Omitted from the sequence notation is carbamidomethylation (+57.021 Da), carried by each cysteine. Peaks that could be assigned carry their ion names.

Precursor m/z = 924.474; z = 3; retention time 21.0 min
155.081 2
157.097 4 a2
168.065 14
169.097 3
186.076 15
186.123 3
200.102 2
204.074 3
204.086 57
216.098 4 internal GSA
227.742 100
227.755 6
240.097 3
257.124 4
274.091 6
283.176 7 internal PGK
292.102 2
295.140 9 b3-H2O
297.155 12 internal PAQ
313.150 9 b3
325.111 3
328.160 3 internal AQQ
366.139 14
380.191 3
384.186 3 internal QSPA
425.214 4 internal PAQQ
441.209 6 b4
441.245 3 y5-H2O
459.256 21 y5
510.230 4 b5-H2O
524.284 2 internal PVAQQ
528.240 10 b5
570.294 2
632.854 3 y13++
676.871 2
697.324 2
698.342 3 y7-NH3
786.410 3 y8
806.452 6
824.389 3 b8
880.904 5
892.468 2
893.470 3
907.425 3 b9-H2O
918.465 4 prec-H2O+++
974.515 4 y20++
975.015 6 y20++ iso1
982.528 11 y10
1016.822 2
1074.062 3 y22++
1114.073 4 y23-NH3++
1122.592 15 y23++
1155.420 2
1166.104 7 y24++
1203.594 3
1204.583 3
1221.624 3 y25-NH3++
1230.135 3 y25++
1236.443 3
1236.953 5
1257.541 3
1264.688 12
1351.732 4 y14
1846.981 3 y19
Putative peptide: PSQQSPAQTPAQQASPGKPVAQQPGSAK
Confidence: 90%
Modified residues: none
Formula: C117H191N37O41
Calculated mass: 2770.3998 Da
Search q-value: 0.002
Observed mass: 2770.400 Da

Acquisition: Peptides were produced with trypsin as the protease. The fragments were produced by HCD.